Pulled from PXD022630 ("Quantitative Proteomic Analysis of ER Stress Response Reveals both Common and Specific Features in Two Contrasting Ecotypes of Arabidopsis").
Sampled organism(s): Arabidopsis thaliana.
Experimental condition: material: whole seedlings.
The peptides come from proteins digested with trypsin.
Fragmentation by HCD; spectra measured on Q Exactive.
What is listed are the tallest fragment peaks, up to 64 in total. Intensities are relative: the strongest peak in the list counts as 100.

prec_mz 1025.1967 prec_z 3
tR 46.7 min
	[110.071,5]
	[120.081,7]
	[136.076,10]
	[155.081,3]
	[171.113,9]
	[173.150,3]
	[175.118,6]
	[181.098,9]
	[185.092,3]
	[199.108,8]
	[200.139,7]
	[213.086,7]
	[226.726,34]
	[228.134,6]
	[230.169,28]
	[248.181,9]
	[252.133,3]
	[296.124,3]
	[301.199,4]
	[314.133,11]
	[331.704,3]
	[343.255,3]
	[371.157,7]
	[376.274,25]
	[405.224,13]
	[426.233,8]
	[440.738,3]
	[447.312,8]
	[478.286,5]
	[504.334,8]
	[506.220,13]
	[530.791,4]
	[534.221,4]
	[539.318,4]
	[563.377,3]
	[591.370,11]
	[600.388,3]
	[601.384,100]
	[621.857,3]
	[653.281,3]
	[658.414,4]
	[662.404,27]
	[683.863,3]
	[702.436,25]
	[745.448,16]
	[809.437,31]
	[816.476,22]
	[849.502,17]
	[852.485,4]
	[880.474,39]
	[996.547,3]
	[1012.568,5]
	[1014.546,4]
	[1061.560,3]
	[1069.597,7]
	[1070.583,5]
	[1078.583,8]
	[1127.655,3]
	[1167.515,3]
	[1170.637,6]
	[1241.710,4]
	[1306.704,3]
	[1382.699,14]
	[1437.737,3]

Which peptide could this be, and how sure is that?
[+229.1629]-FTLAM[+15.9949]APTLNLDGTPDTGYFTPGAK[+229.1629]
Probability correct: 99%

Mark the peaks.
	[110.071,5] [n/a]
	[120.081,7] [immonium F]
	[136.076,10] [immonium Y]
	[155.081,3] [int(PG)]
	[171.113,9] [int(PT-CO)]
	[173.150,3] [n/a]
	[175.118,6] [n/a]
	[181.098,9] [int(PT-H2O)]
	[185.092,3] [int(PD-CO)]
	[199.108,8] [int(PT)]
	[200.139,7] [int(LN-CO)]
	[213.086,7] [int(PD)]
	[226.726,34] [n/a]
	[228.134,6] [int(LN)]
	[230.169,28] [intact tag]
	[248.181,9] [n/a]
	[252.133,3] [n/a]
	[296.124,3] [int(TPD-H2O)]
	[301.199,4] [y4²⁺]
	[314.133,11] [int(TPD)]
	[331.704,3] [n/a]
	[343.255,3] [n/a]
	[371.157,7] [int(DGTP)]
	[376.274,25] [y1]
	[405.224,13] [n/a]
	[426.233,8] [int(PTLN)]
	[440.738,3] [n/a]
	[447.312,8] [y2]
	[478.286,5] [b2]
	[504.334,8] [y3]
	[506.220,13] [n/a]
	[530.791,4] [n/a]
	[534.221,4] [int(PDTGY)]
	[539.318,4] [int(PTLNL)]
	[563.377,3] [a3]
	[591.370,11] [b3]
	[600.388,3] [n/a]
	[601.384,100] [y4]
	[621.857,3] [n/a]
	[653.281,3] [n/a]
	[658.414,4] [n/a]
	[662.404,27] [b4]
	[683.863,3] [n/a]
	[702.436,25] [y5]
	[745.448,16] [b5-CH4SO]
	[809.437,31] [b5]
	[816.476,22] [b6-CH4SO]
	[849.502,17] [y6]
	[852.485,4] [a6]
	[880.474,39] [b6]
	[996.547,3] [n/a]
	[1012.568,5] [y7]
	[1014.546,4] [n/a]
	[1061.560,3] [n/a]
	[1069.597,7] [y8]
	[1070.583,5] [y8 M+1]
	[1078.583,8] [b8]
	[1127.655,3] [b9-CH4SO]
	[1167.515,3] [n/a]
	[1170.637,6] [y9]
	[1241.710,4] [b10-CH4SO]
	[1306.704,3] [n/a]
	[1382.699,14] [y11]
	[1437.737,3] [n/a]